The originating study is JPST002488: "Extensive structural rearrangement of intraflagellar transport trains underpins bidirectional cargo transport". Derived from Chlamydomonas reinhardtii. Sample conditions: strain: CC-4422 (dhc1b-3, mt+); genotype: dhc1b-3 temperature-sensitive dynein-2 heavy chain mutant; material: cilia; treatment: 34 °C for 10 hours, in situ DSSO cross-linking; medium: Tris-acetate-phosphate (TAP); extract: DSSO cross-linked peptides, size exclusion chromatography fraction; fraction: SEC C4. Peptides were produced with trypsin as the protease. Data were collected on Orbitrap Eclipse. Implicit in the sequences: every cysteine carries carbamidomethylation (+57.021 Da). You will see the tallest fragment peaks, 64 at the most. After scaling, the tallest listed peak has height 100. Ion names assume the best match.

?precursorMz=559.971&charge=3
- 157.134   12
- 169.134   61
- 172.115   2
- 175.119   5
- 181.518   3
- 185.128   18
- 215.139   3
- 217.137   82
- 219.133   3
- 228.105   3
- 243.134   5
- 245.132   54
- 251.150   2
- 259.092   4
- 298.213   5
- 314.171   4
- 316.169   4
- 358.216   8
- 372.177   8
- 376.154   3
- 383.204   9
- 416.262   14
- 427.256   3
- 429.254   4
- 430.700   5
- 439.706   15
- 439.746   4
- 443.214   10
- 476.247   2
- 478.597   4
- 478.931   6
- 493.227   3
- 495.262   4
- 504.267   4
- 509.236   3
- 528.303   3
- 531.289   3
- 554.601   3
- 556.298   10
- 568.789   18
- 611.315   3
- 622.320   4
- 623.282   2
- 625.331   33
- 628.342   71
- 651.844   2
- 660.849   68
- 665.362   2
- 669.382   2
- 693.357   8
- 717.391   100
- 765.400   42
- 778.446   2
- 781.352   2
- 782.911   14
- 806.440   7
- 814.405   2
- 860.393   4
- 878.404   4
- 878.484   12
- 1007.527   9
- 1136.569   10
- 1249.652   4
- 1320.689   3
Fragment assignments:
157.134 → internal IA-CO
175.119 → y1
185.128 → internal IA
215.139 → internal LE-CO
217.137 → a2
243.134 → internal LE
245.132 → b2
251.150 → internal IH
259.092 → internal EE
298.213 → internal IAL
314.171 → internal ALE
316.169 → internal MIA
358.216 → b3
372.177 → internal LEE
383.204 → y6++
416.262 → y3
427.256 → internal IALE
429.254 → b4
439.746 → y7++
443.214 → internal ALEE
478.597 → y12+++
478.931 → y12+++ M+1
495.262 → y8-H2O++
504.267 → y8++
509.236 → internal EEIH
531.289 → y4
568.789 → y9++
611.315 → y5-NH3
625.331 → y10++
628.342 → y5
651.844 → y11-H2O++
660.849 → y11++
717.391 → y12++
765.400 → y6
782.911 → y13++
878.484 → y7
1007.527 → y8
1136.569 → y9
1249.652 → y10
1320.689 → y11
Match: LMIALEEIHPDQLR (prob. 99%)
Explained intensity: 81%
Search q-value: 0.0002
Measured neutral mass: 1676.891 Da
Residues whose order the peaks leave open: Q12-L13